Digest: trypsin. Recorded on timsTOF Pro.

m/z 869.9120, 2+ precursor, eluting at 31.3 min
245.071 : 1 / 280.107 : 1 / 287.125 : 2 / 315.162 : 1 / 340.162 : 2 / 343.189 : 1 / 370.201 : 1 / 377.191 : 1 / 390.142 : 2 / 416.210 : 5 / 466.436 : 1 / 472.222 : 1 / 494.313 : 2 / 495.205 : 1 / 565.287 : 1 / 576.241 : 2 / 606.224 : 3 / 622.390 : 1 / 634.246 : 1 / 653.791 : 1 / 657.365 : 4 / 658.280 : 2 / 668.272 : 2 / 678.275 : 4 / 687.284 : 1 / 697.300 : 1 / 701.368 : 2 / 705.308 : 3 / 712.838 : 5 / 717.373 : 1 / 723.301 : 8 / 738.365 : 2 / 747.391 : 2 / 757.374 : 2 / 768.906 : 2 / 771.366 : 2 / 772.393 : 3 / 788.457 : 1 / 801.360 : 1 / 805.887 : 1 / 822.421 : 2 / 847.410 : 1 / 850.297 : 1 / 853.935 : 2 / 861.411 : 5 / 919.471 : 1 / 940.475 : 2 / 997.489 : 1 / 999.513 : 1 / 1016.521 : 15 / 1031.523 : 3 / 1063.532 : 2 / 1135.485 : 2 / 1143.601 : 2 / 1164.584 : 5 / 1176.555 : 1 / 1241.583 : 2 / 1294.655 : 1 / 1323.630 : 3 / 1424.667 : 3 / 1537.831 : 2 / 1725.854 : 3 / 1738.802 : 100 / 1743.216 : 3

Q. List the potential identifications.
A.
  GASVTC(cam)FPFDYPIHK: 0.99

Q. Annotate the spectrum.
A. 1016.521 (y8); 723.301 (b7); 416.210 (b5); 861.411 (precursor-NH3 2+); 712.838 (y11 2+); 657.365 (y5); 772.393 (y6); 705.308 (b7-H2O); 1424.667 (y11); 1323.630 (y10); 494.313 (y4); 576.241 (b6); 919.471 (y7); 805.887 (y13 2+); 315.162 (b4); 653.791 (y10-NH3 2+); 999.513 (y8-NH3)

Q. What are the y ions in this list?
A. y4, y5, y6, y7, y8, y10, y11 and y13.

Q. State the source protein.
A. Carbamoyl phosphate synthase arginine-specific small chain (PDIGIT_LOCUS10055, A0A9W4XM21), residues 254 to 268.

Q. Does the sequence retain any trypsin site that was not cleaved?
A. No missed sites.